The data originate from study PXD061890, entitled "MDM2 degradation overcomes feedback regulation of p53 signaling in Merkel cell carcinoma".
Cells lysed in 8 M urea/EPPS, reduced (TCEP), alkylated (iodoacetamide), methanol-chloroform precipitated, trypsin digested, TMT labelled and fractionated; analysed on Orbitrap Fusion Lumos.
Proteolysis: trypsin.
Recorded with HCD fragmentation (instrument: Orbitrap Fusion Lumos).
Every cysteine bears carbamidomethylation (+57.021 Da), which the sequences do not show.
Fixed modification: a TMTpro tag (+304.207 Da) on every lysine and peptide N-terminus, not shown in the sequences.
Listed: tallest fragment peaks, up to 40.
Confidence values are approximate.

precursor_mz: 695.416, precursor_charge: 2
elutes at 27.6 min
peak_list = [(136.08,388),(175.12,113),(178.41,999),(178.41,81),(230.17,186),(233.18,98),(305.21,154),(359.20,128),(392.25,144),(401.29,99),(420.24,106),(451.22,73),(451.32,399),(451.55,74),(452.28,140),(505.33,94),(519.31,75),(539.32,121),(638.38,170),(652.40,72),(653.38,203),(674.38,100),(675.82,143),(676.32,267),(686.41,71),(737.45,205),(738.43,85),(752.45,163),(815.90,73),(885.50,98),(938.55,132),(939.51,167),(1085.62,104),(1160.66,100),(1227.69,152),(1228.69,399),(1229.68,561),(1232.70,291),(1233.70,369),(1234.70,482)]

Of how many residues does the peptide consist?
7 amino acid residues.

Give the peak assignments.
- 451.32: y1
- 737.45: b4
- 653.38: y3
- 638.38: b3
- 939.51: b6
- 752.45: y4
- 305.21: whole tag
- 452.28: b1
- 938.55: y6
- 539.32: b2
- 686.41: precursor-H2O^2

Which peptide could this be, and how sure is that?
1. FSVVSDK, probability 99%

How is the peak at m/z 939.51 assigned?
m/z 939.51 corresponds to b6, i.e. the first 6 residues (FSVVSD), charge 1+.

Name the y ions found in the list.
y1, y3, y4 and y6.